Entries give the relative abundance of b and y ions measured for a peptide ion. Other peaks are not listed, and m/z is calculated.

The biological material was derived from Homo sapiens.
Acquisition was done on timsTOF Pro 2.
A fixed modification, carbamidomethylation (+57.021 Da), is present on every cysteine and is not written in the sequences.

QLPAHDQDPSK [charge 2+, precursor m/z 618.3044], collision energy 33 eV
- mz:234.1448 int:75 = y2
- mz:242.1499 int:88 = b2
- mz:331.1976 int:60 = y3
- mz:446.2245 int:95 = y4
- mz:547.2987 int:13 = b5
- mz:574.2831 int:33 = y5
- mz:689.3101 int:100 = y6
- mz:826.3690 int:99 = y7
- mz:897.4061 int:56 = y8
- mz:905.4112 int:45 = b8
- mz:994.4589 int:36 = y9
- mz:1002.4639 int:15 = b9

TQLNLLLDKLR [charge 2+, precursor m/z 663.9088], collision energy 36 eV
- mz:230.1135 int:39 = b2
- mz:343.1976 int:7 = b3
- mz:416.2980 int:100 = y3
- mz:457.2405 int:34 = b4
- mz:531.3250 int:24 = y4
- mz:570.3246 int:26 = b5
- mz:644.4090 int:95 = y5
- mz:683.4086 int:28 = b6
- mz:757.4930 int:52 = y6
- mz:870.5771 int:49 = y7
- mz:984.6201 int:45 = y8
- mz:1097.7041 int:29 = y9

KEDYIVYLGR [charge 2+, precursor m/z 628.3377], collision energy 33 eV
- mz:258.1448 int:70 = b2
- mz:345.2245 int:19 = y3
- mz:373.1718 int:100 = b3
- mz:508.2878 int:59 = y4
- mz:536.2351 int:62 = b4
- mz:607.3562 int:84 = y5
- mz:720.4403 int:68 = y6
- mz:883.5036 int:49 = y7
- mz:998.5306 int:61 = y8
- mz:1081.5564 int:32 = b9
- mz:1127.5731 int:35 = y9

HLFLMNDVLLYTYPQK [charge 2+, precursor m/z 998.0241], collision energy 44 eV
- mz:275.1714 int:18 = y2
- mz:372.2242 int:55 = y3
- mz:398.2187 int:100 = b3
- mz:511.3027 int:20 = b4
- mz:535.2875 int:18 = y4
- mz:642.3432 int:87 = b5
- mz:970.4815 int:42 = b8
- mz:1083.5656 int:20 = b9

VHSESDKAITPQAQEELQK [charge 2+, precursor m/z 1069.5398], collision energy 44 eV
- mz:275.1714 int:14 = y2
- mz:324.1666 int:16 = b3
- mz:388.2554 int:31 = y3
- mz:783.3632 int:14 = b7
- mz:967.4843 int:17 = b9
- mz:1068.5320 int:7 = b10
- mz:1070.5476 int:100 = y9
- mz:1171.5953 int:34 = y10
- mz:1293.6433 int:29 = b12
- mz:1355.7166 int:31 = y12

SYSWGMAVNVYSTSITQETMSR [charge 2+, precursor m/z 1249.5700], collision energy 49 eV
- mz:524.2140 int:42 = b4
- mz:623.2817 int:18 = y5
- mz:712.2759 int:100 = b6
- mz:751.3403 int:44 = y6
- mz:783.3130 int:33 = b7
- mz:852.3880 int:35 = y7
- mz:882.3815 int:80 = b8
- mz:965.4720 int:47 = y8
- mz:996.4244 int:95 = b9
- mz:1095.4928 int:17 = b10
- mz:1153.5518 int:15 = y10
- mz:1258.5562 int:47 = b11
- mz:1616.7584 int:47 = y14